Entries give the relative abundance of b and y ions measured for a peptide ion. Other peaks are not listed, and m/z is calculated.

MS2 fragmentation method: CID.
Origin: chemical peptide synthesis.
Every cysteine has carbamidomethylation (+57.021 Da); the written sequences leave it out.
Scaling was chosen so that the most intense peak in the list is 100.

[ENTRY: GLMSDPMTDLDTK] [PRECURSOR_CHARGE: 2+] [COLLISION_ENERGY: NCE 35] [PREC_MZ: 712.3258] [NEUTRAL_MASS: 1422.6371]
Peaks
248.160 -> 4.0 y2
302.153 -> 7.0 b3
363.187 -> 4.0 y3
389.185 -> 5.0 b4
460.723 -> 2.0 y8²⁺
476.271 -> 5.0 y4
504.212 -> 25.0 b5
518.237 -> 2.0 y9²⁺
561.753 -> 1.0 y10²⁺
591.298 -> 7.0 y5
627.273 -> 56.0 y11²⁺
683.815 -> 3.0 y12²⁺
692.346 -> 6.0 y6
732.305 -> 4.0 b7
823.387 -> 2.0 y7
833.353 -> 5.0 b8
920.439 -> 100.0 y8
948.380 -> 4.0 b9
1035.466 -> 23.0 y9
1061.464 -> 7.0 b10
1122.498 -> 38.0 y10
1176.491 -> 8.0 b11
1253.539 -> 6.0 y11
1277.539 -> 3.0 b12

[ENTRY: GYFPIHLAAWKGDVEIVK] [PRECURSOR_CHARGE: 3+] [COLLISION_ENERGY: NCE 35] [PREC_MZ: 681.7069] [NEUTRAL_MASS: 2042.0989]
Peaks
221.092 -> 3.0 b2
359.265 -> 1.0 y3
368.160 -> 3.0 b3
444.263 -> 2.0 y8²⁺
450.242 -> 1.0 b8²⁺
537.303 -> 2.0 y9²⁺
572.822 -> 4.0 y10²⁺
578.297 -> 1.0 b5
587.376 -> 4.0 y5
608.340 -> 66.0 y11²⁺
642.848 -> 3.0 b11²⁺
664.882 -> 14.0 y12²⁺
671.359 -> 2.0 b12²⁺
702.403 -> 1.0 y6
715.356 -> 2.0 b6
728.872 -> 2.0 b13²⁺
733.412 -> 10.0 y13²⁺
759.425 -> 11.0 y7
789.954 -> 7.0 y14²⁺
828.440 -> 1.0 b7
838.480 -> 100.0 y15²⁺
842.928 -> 2.0 b15²⁺
887.520 -> 2.0 y8
899.477 -> 4.0 b8
912.014 -> 30.0 y16²⁺
949.004 -> 3.0 b17²⁺
970.515 -> 2.0 b9
1073.599 -> 1.0 y9
1144.636 -> 1.0 y10
1156.594 -> 2.0 b10

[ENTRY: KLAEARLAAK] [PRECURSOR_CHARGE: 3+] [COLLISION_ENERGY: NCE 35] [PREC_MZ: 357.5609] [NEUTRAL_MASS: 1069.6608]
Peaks
147.113 -> 5.0 y1
201.639 -> 1.0 y4²⁺
218.150 -> 1.0 y2
242.186 -> 1.0 b2
315.208 -> 100.0 y6²⁺
335.206 -> 2.0 b6²⁺
379.730 -> 2.0 y7²⁺
415.248 -> 46.0 y8²⁺
427.266 -> 3.0 b8²⁺
442.266 -> 11.0 b4
462.785 -> 25.0 b9²⁺
471.790 -> 84.0 y9²⁺

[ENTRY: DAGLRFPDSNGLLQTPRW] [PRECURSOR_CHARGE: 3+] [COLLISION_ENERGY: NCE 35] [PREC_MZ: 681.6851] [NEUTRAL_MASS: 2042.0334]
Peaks
205.097 -> 1.9 y1
244.093 -> 1.9 b3
344.182 -> 7.7 y5²⁺
357.177 -> 3.8 b4
361.198 -> 5.8 y2
400.724 -> 17.3 y6²⁺
457.266 -> 5.8 y7²⁺
458.251 -> 51.9 y3
485.777 -> 3.8 y8²⁺
513.278 -> 11.5 b5
537.254 -> 7.7 b10²⁺
542.799 -> 3.8 y9²⁺
559.299 -> 75.0 y4
565.765 -> 25.0 b11²⁺
586.315 -> 7.7 y10²⁺
622.307 -> 100.0 b12²⁺
643.828 -> 9.6 y11²⁺
660.346 -> 17.3 b6
687.357 -> 76.9 y5
692.354 -> 3.8 y12²⁺
742.878 -> 51.9 b14²⁺
757.399 -> 5.8 b7
765.889 -> 9.6 y13²⁺
793.402 -> 80.8 b15²⁺
800.441 -> 84.6 y6
841.928 -> 3.8 b16²⁺
843.939 -> 9.6 y14²⁺
872.426 -> 9.6 b8
900.481 -> 5.8 y15²⁺
913.525 -> 7.7 y7
919.979 -> 50.0 b17²⁺
928.992 -> 19.2 y16²⁺
959.458 -> 7.7 b9
964.510 -> 3.8 y17²⁺
970.547 -> 5.8 y8
1073.501 -> 5.8 b10
1130.522 -> 11.5 b11
1243.607 -> 23.1 b12
1356.691 -> 5.8 b13

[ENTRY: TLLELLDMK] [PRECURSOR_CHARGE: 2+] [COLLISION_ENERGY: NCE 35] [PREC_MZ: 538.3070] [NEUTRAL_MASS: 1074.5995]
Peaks
215.139 -> 28.0 b2
278.153 -> 9.0 y2
328.223 -> 8.0 b3
393.180 -> 18.0 y3
431.241 -> 9.0 y7²⁺
457.266 -> 7.0 b4
487.783 -> 2.0 y8²⁺
506.264 -> 12.0 y4
570.350 -> 6.0 b5
619.348 -> 14.0 y5
683.434 -> 11.0 b6
748.391 -> 29.0 y6
798.461 -> 8.0 b7
861.475 -> 100.0 y7
929.501 -> 2.0 b8

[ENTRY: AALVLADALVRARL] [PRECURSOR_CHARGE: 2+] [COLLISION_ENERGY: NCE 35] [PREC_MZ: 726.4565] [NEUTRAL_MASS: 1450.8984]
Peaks
256.166 -> 9.4 b3
355.234 -> 12.5 b4
399.769 -> 100.0 y7²⁺
457.283 -> 3.1 y8²⁺
468.318 -> 9.4 b5
492.801 -> 3.1 y9²⁺
539.355 -> 6.2 b6
549.343 -> 6.2 y10²⁺
598.877 -> 12.5 y11²⁺
614.410 -> 6.2 y5
654.382 -> 18.8 b7
655.419 -> 12.5 y12²⁺
660.909 -> 31.2 b13²⁺
690.938 -> 6.2 y13²⁺
798.531 -> 56.2 y7
838.503 -> 3.1 b9
913.558 -> 6.2 y8
984.595 -> 6.2 y9
1093.673 -> 6.2 b11
1097.679 -> 3.1 y10
1164.710 -> 3.1 b12

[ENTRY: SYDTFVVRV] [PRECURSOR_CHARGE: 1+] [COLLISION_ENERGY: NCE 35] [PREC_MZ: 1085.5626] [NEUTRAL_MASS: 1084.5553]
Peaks
467.177 -> 1.0 b4
614.246 -> 3.0 b5
619.393 -> 2.0 y5
713.314 -> 3.0 b6
720.440 -> 100.0 y6
812.383 -> 1.0 b7
835.467 -> 4.0 y7
968.484 -> 15.0 b8

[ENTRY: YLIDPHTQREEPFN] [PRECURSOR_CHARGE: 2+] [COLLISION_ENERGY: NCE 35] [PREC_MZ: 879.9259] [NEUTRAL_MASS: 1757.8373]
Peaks
277.155 -> 9.0 b2
377.182 -> 18.0 y3
390.239 -> 2.0 b3
505.266 -> 25.0 b4
506.225 -> 6.0 y4
579.270 -> 11.0 y9²⁺
602.318 -> 1.0 b5
627.797 -> 100.0 y10²⁺
685.310 -> 10.0 y11²⁺
691.839 -> 16.0 b11²⁺
739.377 -> 7.0 b6
740.365 -> 12.0 b12²⁺
741.852 -> 8.0 y12²⁺
791.368 -> 11.0 y6
798.394 -> 3.0 y13²⁺
813.899 -> 43.0 b13²⁺
840.425 -> 5.0 b7
919.427 -> 6.0 y7
968.484 -> 6.0 b8
1020.474 -> 19.0 y8
1124.585 -> 4.0 b9
1157.533 -> 4.0 y9
1253.627 -> 7.0 b10
1254.586 -> 73.0 y10
1369.613 -> 11.0 y11
1382.670 -> 50.0 b11
1482.697 -> 2.0 y12